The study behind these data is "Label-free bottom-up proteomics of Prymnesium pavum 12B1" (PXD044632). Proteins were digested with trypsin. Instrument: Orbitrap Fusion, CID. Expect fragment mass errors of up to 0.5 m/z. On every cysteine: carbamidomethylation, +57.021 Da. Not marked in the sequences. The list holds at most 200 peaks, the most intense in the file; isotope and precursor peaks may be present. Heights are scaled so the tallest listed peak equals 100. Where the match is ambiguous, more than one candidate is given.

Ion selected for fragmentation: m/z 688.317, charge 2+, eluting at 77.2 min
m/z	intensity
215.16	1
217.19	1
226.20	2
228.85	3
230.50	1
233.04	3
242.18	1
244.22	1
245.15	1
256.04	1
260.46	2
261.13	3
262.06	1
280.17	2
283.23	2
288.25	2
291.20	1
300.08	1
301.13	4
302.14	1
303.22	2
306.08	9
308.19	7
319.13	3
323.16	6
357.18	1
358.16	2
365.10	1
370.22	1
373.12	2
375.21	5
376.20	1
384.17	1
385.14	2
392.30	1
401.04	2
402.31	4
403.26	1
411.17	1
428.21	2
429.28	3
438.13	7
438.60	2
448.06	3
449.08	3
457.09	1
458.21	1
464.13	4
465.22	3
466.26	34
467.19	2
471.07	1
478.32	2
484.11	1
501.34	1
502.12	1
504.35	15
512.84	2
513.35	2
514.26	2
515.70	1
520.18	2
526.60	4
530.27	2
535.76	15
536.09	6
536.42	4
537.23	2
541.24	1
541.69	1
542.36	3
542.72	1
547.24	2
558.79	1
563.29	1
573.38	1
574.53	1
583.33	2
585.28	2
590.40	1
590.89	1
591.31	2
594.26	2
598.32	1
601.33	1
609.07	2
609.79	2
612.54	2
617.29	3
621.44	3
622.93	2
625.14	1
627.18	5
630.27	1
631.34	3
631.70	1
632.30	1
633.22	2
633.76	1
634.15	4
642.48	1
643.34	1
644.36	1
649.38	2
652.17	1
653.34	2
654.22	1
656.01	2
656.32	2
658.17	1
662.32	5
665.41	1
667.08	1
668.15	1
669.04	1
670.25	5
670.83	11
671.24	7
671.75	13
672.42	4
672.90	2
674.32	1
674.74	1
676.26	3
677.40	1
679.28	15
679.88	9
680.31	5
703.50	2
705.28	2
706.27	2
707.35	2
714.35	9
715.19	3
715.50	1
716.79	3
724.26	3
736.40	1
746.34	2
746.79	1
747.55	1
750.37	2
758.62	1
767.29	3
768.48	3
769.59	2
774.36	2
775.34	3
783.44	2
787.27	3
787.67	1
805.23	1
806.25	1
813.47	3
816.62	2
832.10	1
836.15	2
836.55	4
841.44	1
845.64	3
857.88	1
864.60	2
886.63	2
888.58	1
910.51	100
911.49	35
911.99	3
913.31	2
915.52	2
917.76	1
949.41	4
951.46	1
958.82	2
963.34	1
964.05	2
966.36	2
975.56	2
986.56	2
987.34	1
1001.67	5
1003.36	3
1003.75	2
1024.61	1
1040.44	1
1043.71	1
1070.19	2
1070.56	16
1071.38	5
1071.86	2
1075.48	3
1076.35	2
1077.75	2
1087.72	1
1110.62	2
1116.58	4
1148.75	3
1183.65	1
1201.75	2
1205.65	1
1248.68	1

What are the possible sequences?
  TGFCPVSYYGPK, probability 99%

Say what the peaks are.
b3-18 (288.25), y3 (301.13), b3 (306.08), a4 (438.13), b4 (466.26), b4 13C (467.19), y9^2 (535.76), b6 (662.32), p-18^2 (679.28), y6 (714.35), y6 13C (715.19), y7 (813.47), y8 (910.51), y8 13C (911.49), y9 (1070.56), y9 13C (1071.38), b9 (1075.48)

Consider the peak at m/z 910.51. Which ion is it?
The peak at m/z 910.51 comes from y8, that is, the last 8 residues (PVSYYGPK), charge 1+.

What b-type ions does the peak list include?
b3, b4, b6 and b9.

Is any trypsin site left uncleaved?
No site was missed.